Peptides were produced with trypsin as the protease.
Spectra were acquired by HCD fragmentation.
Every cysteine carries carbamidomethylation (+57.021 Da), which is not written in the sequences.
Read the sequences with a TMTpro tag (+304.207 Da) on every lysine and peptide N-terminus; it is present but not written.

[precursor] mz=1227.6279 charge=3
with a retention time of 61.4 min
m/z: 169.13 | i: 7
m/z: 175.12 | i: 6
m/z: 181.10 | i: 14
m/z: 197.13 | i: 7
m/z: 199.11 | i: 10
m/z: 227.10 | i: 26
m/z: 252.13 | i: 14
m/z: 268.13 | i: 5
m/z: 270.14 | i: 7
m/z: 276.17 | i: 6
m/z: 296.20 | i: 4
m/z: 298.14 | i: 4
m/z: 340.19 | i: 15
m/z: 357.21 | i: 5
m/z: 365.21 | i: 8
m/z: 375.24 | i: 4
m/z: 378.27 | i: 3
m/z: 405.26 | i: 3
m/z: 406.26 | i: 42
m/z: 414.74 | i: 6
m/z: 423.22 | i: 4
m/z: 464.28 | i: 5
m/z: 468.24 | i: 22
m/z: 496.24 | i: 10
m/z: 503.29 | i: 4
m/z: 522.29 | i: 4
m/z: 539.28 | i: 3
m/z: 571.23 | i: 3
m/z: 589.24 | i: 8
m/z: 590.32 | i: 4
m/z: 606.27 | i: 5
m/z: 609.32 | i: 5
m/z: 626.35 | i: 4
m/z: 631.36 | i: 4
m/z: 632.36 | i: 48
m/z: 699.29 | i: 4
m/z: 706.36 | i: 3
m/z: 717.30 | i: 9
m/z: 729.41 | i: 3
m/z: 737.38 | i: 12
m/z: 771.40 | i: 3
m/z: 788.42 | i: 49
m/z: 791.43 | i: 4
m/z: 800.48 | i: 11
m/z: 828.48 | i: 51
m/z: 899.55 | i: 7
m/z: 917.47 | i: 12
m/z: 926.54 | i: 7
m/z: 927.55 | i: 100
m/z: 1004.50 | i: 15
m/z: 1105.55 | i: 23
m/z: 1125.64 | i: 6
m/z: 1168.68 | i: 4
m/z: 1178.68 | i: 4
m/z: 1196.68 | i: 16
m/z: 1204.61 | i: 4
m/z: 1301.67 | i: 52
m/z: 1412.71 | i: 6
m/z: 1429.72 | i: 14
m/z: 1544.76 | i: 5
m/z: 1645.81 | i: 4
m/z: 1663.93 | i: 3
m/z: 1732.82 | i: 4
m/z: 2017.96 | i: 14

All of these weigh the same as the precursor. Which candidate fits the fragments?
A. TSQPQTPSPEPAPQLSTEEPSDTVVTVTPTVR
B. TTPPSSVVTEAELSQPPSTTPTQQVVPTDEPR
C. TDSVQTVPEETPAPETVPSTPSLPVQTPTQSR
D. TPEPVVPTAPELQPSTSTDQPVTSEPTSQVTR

(D)

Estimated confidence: firm, 99%
Ion assignments: 175.12 is y1; 276.17 is y2; 375.24 is y3; 503.29 is y4; 590.32 is y5; 788.42 is y7; 917.47 is y8; 1004.50 is y9; 1105.55 is y10; 1204.61 is y11; 1301.67 is y12; 1429.72 is y13; 1544.76 is y14; 1645.81 is y15; 1732.82 is y16; 2017.96 is y19; 406.26 is b1; 632.36 is b3; 729.41 is b4; 828.48 is b5; 927.55 is b6; 1125.64 is b8; 1196.68 is b9; 1663.93 is b13; 771.40 is y7-NH3; 1412.71 is y13-NH3; 706.36 is y13-H2O²⁺; 1178.68 is b9-H2O; 378.27 is a1; 800.48 is a5; 899.55 is a6; 1168.68 is a9; 169.13 is int PV-CO; 181.10 is int PT-H2O; 197.13 is int PV; 199.11 is int PT; 227.10 is int PE; 252.13 is int PTA-H2O; 270.14 is int PTA; 296.20 is int PVV; 298.14 is int APE; 340.19 is int PEL; 423.22 is int PEPV; 468.24 is int PELQ; 496.24 is int PTAPE; 522.29 is int PEPVV; 589.24 is int PSTSTD; 609.32 is int PTAPEL